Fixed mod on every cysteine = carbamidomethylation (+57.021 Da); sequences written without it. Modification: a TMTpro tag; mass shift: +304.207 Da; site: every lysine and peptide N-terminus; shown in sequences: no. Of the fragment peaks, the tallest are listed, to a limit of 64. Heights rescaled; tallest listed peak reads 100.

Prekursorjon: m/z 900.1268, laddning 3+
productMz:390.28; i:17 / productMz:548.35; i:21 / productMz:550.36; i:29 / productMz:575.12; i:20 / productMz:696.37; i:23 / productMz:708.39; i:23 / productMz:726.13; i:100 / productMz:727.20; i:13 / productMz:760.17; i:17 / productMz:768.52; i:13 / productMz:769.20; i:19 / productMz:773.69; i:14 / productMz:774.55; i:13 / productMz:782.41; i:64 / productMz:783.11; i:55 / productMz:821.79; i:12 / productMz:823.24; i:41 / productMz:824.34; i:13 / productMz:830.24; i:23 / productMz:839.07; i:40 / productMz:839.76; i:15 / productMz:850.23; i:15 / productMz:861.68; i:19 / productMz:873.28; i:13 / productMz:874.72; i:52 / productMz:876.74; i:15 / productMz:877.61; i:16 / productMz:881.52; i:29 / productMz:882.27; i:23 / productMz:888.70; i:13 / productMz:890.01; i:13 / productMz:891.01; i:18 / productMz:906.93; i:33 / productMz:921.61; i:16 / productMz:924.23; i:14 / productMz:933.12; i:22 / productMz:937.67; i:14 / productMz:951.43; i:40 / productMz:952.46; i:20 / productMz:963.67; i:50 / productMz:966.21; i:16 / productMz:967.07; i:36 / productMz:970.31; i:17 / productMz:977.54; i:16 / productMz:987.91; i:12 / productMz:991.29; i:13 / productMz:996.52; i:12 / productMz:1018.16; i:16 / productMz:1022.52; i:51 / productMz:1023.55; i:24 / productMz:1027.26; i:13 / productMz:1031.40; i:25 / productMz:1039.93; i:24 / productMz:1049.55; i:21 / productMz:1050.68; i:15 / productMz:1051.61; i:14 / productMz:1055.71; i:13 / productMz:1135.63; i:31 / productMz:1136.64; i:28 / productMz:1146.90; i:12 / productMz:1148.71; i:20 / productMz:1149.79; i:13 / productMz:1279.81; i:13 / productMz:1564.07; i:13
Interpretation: VEQLFQVMNGILAQDSACSQR
Estimated probability: 99%
Modifications: only the fixed ones; Elemental formula: C108[13C]7H189N31[15N]2O37S2; Theoretical neutral mass: 2697.3539 Da; Share of listed intensity explained: 48%; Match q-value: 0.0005; Protein: DNA-dependent protein kinase catalytic subunit (PRKDC, P78527); Location: 3764-3784
Peaks accounted for: 726.13 (b10++), 782.41 (b11++), 874.72 (b13++), 1022.52 (y9+), 823.24 (y7+), 951.43 (y8+), 839.07 (b12++), 1135.63 (y10+), 550.36 (y4+), 1023.55 (y9+ iso1), 1039.93 (b16++), 708.39 (y6+), 830.24 (b12-H2O++), 1049.55 (b6+), 1148.71 (b7+), 952.46 (y8+ iso1), 390.28 (y3+), 921.61 (b5+), 1050.68 (b6+ iso1), 773.69 (b11-H2O++), 1149.79 (b7+ iso1), 1564.07 (b11+), 1279.81 (b8+), 824.34 (y7+ iso1)

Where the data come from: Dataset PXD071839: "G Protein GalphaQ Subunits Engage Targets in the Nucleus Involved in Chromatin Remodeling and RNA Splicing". The sample was sourced from Homo sapiens. The digestion used trypsin. MS/MS on Orbitrap Fusion, fragmentation by CID. Fragment tolerance: 0.5 m/z.